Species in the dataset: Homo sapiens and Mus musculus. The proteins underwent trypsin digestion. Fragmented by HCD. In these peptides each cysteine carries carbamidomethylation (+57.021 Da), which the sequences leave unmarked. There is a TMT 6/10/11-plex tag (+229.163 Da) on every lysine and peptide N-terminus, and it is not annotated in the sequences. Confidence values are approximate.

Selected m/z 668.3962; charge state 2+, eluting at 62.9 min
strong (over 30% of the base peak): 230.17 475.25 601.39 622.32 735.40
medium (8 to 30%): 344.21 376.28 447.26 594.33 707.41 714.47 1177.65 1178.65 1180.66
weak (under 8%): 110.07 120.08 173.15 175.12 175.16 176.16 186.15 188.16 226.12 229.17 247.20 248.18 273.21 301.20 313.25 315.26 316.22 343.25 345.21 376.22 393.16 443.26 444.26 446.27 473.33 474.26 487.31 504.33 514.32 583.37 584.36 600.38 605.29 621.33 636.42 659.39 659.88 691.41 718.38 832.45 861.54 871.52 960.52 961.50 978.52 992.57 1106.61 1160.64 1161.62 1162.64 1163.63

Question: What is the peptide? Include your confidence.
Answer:
1. NMFLPQK [0.99]

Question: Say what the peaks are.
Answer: 601.39 (y3) | 622.32 (b3) | 230.17 (intact tag) | 735.40 (b4) | 475.25 (b2) | 344.21 (b1) | 376.28 (y1) | 714.47 (y4) | 447.26 (a2) | 594.33 (a3) | 707.41 (a4) | 504.33 (y2) | 659.88 (precursor-NH3²⁺) | 861.54 (y5) | 992.57 (y6) | 316.22 (a1) | 960.52 (b6) | 226.12 (internal-PQ) | 605.29 (b3-NH3) | 718.38 (b4-NH3) | 487.31 (y2-NH3) | 584.36 (y3-NH3) | 659.39 (precursor-H2O²⁺) | 583.37 (y3-H2O) | 120.08 (Imm-F) | 832.45 (b5)

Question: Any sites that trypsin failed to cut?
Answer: No missed sites.

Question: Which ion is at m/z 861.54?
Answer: The ion y5 gives the peak at m/z 861.54; it corresponds to the last 5 residues (FLPQK), charge 1+.

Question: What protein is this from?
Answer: Cullin-5 (CUL5, Q93034, Homo sapiens), residues 744 to 750; it is shared, with other genes numbering 1.